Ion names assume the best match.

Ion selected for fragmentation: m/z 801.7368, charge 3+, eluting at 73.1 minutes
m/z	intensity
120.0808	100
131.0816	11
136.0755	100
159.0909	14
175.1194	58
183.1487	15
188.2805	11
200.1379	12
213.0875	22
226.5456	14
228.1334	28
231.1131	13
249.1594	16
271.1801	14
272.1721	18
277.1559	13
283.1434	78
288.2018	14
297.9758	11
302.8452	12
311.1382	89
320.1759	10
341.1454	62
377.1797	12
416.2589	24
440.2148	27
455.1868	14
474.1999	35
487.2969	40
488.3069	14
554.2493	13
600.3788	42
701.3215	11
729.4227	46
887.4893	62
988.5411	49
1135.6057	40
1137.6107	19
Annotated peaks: 175.1194 [y1], 288.2018 [y2], 416.2589 [y3], 487.2969 [y4], 600.3788 [y5], 729.4227 [y6], 887.4893 [y8], 988.5411 [y9], 1135.6057 [y10], 311.1382 [b2], 474.1999 [b3], 701.3215 [b5], 283.1434 [a2], 200.1379 [int LN-28], 213.0875 [int PD], 228.1334 [int LN], 249.1594 [int YL-28], 277.1559 [int YL], 341.1454 [int PDQ], 377.1797 [int QFT], 440.2148 [int YYL], 455.1868 [int NPDQ], 120.0808 [imm. F], 136.0755 [imm. Y]
Putative IDs: {"FYYLNPDQVQFTSAELAQIR": "99%"}
PTMs: none
Elemental formula: C111H163N27O33
Calculated monoisotopic mass: 2402.1907 Da
Mass error: -0.9 ppm
Bonds covered: 12 of 19
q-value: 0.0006
Source protein: Peroxidase (PROFUN_02873, A0A2P6NRY4)
Neutral mass: 2402.189 Da
Order taken from the database: F1-Y2, L4-N5, P6-Q10, S13-A14

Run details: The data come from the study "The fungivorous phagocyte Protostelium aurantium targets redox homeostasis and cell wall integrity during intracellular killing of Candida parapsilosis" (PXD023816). The study covers Lodderomyces parapsilosis and Planoprotostelium fungivorum. Sample conditions: material: amoeba trophozoite cytoplasmic granules; medium: 2 mM phosphate buffer with Candida parapsilosis as food; extract: 2% acetic acid extract of membrane pellet, 10 kDa concentrated. Protein cleavage by trypsin. Which instrument? Q Exactive HF.